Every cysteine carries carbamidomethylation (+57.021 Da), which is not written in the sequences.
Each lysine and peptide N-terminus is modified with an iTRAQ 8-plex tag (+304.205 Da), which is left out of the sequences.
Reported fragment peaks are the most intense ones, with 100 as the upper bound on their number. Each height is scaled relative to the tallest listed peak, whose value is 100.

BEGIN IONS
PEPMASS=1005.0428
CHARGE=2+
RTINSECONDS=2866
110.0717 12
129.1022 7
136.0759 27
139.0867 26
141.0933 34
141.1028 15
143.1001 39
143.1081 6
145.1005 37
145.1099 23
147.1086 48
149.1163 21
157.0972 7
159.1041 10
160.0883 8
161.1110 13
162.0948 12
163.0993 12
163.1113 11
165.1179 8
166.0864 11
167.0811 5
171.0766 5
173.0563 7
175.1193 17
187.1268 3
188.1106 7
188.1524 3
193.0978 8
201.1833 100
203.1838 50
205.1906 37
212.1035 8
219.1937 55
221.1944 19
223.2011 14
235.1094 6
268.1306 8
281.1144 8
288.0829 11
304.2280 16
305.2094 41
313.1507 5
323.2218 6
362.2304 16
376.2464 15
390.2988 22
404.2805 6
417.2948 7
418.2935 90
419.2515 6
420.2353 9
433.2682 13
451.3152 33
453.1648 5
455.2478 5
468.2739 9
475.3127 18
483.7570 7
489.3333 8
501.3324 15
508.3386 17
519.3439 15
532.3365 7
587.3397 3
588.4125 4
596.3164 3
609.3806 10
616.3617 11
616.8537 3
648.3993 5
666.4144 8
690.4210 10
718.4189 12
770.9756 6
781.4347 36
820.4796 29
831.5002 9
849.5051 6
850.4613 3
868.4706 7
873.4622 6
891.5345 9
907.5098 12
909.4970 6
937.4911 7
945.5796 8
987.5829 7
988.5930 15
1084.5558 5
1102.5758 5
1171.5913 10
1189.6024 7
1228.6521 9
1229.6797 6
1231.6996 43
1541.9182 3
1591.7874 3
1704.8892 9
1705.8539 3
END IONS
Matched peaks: 451.3152 [y1 +K], 508.3386 [y2 +G], 609.3806 [y3 +T], 820.4796 [y5 +PN], 907.5098 [y6 +S], 1228.6521 [y9 +SSF], 1591.7874 [y12 +TFD], 418.2935 [b1 +L], 519.3439 [b2 +T], 666.4144 [b3 +F], 781.4347 [b4 +D], 868.4706 [b5 +S], 1102.5758 [b7 +SF], 1189.6024 [b8 +S], 501.3324 [b2-H2O], 648.3993 [b3-H2O], 850.4613 [b5-H2O], 937.4911 [b6-H2O], 1084.5558 [b7-H2O], 1171.5913 [b8-H2O], 390.2988 [a1], 313.1507 [internal PNT], 305.2094 [cleaved tag]
Putative peptide: LTFDSSFSPNTGK
Confidence: 99%
Chemical formula: C76[13C]14H141N21[15N]2O28
Error: -0.8 ppm
Intensity explained: 27%
Bonds covered: 10 of 12
From protein: Non-selective voltage-gated ion channel VDAC1 (VDAC1, P21796)
Location: 97-109
Protein's organism: Homo sapiens
Observed mass: 2008.071 Da
Residues the ladder does not order: S6-F7, P9-N10

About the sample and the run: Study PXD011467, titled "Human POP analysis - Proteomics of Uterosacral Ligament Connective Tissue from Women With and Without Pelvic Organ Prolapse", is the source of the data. The analysed material came from Homo sapiens. The sample: material: uterosacral ligament connective tissue. Protein digestion was performed with trypsin. Spectrometer: Q Exactive.